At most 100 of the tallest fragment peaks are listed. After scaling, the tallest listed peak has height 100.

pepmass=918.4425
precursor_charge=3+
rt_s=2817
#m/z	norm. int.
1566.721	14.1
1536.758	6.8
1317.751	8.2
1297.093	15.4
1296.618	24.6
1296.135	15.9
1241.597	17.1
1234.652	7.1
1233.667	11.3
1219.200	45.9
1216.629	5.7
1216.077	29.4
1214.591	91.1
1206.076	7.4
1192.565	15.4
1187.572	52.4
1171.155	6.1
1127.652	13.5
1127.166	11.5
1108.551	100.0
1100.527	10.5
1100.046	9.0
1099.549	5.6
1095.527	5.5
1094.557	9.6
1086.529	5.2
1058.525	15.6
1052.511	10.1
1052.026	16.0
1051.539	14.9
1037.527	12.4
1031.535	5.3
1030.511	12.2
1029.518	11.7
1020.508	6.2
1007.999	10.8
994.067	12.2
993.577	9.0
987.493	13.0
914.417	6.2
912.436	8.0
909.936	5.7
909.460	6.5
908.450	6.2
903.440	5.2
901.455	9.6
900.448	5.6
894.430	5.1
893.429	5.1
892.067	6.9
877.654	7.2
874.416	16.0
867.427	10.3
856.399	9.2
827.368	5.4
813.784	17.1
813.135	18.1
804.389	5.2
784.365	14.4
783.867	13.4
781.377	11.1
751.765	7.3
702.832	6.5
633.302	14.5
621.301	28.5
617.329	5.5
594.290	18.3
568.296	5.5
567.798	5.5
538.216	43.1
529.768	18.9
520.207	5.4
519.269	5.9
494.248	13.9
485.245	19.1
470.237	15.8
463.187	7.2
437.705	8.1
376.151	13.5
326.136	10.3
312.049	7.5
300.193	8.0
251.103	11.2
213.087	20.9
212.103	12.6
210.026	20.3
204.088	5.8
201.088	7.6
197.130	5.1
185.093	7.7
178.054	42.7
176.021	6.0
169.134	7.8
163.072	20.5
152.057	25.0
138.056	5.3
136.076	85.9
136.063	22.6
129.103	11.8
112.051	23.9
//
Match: TRPDYPGSLAEPNYPRSLSNPDYSG
Chance of being right: 0.99
Mods: none; Formula: C120H177N33O42; Calculated monoisotopic mass: 2752.2729 Da; Backbone bonds with an ion: 11 of 24; Precursor neutral mass: 2752.306 Da; Peptide ends: one end was not made by the enzyme
Peak labels: Y immonium = 136.076, y2 = 163.072, int. PD-CO = 185.093, int. AE = 201.088, int. PN = 212.103, int. PD = 213.087, int. YS = 251.103, y3 = 326.136, int. PDY = 376.151, b8++ = 437.705, int. PDYS = 463.187, b4 = 470.237, b9-H2O++ = 485.245, b9++ = 494.248, y5-H2O = 520.207, b10++ = 529.768, y5 = 538.216, b11++ = 594.290, b5 = 633.302, b14++ = 781.377, y14++ = 783.867, y14++ iso1 = 784.365, b8-H2O = 856.399, b8 = 874.416, p-H2O+++ = 912.436, b9 = 987.493, b18++ = 1007.999, b10 = 1058.525, b20-H2O++ = 1099.549, b20-H2O++ iso1 = 1100.046, b20++ = 1108.551, b11 = 1187.572, y11 = 1192.565, b22-NH3++ = 1206.076, b22++ = 1214.591, y14 = 1566.721

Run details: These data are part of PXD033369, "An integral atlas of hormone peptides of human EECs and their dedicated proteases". Species: Homo sapiens. Cleavage enzyme: trypsin. For these measurements the instrument was Orbitrap Exploris 480.